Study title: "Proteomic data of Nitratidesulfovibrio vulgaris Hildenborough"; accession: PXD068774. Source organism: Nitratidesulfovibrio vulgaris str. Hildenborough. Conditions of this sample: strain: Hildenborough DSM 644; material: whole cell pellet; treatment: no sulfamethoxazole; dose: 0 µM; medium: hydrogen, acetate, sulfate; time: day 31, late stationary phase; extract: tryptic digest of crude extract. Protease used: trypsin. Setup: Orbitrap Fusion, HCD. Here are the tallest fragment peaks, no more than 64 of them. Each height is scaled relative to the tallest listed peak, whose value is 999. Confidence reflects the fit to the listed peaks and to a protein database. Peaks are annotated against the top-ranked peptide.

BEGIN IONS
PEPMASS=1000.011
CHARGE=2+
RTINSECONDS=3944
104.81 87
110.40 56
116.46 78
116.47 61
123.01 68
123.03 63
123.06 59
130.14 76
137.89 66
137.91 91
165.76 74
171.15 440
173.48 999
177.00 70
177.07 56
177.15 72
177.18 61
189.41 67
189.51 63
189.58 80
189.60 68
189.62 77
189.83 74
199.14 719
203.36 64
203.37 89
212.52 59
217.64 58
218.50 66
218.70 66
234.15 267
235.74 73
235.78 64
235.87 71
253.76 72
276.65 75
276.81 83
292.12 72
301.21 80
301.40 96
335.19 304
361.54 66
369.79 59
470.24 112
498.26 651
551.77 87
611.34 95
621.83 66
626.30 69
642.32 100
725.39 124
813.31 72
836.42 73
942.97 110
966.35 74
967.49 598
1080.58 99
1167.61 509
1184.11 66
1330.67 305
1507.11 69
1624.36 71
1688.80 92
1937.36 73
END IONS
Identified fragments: 171.15 (a2), 199.14 (b2), 234.15 (y2), 335.19 (y3), 470.24 (internal INQN), 498.26 (y4), 611.34 (y5), 725.39 (y6), 836.42 (y7-NH3), 967.49 (y8), 1080.58 (y9), 1167.61 (y10), 1330.67 (y11)
Peptide: VVIGGNEYSINQNIYTSK - secure
PTMs: none
Molecular formula: C88H139N23O30
Theoretical neutral mass: 1998.0058 Da
Bond coverage: 10 of 17
Protein: Hemolysin-type calcium-binding repeat protein (DVU_1012, Q72DB7)
Taxon: Nitratidesulfovibrio vulgaris
Neutral mass: 1998.007 Da